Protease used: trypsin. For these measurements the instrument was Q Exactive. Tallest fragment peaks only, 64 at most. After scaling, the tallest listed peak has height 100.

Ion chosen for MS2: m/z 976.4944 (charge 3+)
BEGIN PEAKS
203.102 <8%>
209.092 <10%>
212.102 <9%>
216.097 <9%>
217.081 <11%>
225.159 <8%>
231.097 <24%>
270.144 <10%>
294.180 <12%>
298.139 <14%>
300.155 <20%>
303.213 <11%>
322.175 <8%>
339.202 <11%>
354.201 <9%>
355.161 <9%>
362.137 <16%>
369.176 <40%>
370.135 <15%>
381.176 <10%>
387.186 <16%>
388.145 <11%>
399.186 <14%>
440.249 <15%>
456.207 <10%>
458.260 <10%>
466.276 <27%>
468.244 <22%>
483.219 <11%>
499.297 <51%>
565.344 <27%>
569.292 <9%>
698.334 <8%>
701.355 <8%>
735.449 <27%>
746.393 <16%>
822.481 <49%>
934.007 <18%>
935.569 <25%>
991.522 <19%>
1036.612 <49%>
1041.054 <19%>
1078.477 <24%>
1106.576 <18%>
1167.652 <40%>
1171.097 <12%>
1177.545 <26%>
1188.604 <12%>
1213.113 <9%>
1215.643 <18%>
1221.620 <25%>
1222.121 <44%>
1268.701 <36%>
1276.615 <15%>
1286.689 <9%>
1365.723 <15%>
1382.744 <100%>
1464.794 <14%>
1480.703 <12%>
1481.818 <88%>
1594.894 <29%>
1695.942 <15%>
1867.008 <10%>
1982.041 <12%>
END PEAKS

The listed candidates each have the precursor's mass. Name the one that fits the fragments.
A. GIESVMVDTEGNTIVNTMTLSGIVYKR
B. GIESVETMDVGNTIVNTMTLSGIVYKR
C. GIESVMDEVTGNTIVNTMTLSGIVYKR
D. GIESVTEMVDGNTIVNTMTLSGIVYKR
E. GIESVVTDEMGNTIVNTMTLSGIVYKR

Option D. Count of matched b and y ions: 19 for A, 20 for B, 18 for C, 23 for D and 18 for E.

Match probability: 90%
Ion assignments:
- 203.102: internal TE-CO
- 216.097: internal NT
- 217.081: internal ES
- 231.097: internal TE
- 300.155: b3
- 303.213: y2
- 362.137: internal TEM
- 369.176: b4-H2O
- 387.186: b4
- 388.145: internal DGNT
- 466.276: y3
- 468.244: b5-H2O
- 565.344: y4
- 569.292: b6-H2O
- 698.334: b7-H2O
- 735.449: y6
- 822.481: y7
- 934.007: y17++
- 935.569: y8
- 991.522: y18++
- 1036.612: y9
- 1041.054: y19++
- 1106.576: y20++
- 1167.652: y10
- 1171.097: y21++
- 1213.113: y22-NH3++
- 1221.620: y22++
- 1222.121: y22++ M+1
- 1268.701: y11
- 1365.723: y12-NH3
- 1382.744: y12
- 1464.794: y13-NH3
- 1481.818: y13
- 1594.894: y14
- 1695.942: y15
- 1867.008: y17
- 1982.041: y18